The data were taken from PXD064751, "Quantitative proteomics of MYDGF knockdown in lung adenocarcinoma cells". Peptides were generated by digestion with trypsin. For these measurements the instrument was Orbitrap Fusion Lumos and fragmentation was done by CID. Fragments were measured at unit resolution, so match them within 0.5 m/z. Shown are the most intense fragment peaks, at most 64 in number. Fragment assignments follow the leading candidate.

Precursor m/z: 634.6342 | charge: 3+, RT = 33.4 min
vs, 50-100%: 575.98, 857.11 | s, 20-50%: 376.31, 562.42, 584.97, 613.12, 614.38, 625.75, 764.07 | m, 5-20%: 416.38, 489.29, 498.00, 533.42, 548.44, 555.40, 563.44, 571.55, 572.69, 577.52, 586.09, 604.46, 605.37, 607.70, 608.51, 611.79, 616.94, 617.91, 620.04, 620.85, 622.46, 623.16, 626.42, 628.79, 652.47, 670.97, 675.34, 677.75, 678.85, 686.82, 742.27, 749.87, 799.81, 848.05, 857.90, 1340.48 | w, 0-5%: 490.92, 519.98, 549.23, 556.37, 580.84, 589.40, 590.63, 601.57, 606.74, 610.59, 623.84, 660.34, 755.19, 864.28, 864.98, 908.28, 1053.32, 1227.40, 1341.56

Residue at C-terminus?
Residue: lysine (K).

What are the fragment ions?
y(1) +K[TMT6plex] 376.31, y(2) +W 562.42, y(3) +L 675.34, y(4)(2+) +R 416.38, y(6)(2+) +TY 548.44, y(7)(2+) +E 613.12, y(8)(2+) +E 677.75, y(9)(2+) +E 742.27, y(10)(3+) +D 533.42, y(11)(2+) +D 857.11, y(11)(3+) 571.55, b(7) 908.28, b(9) +YR 1227.40, b(9)(2+) 614.38, b(10) +L 1340.48, b(10)(2+) 670.97, b(11)(2+) +W 764.07, y(11)-H2O(2+) 848.05, b(8)-H2O 1053.32, y(2) isotope 563.44, b(10) isotope 1341.56

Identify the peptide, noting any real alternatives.
[Acetyl]-M[Oxidation]DDEEETYRLWK[TMT6plex]
ID confidence: 99%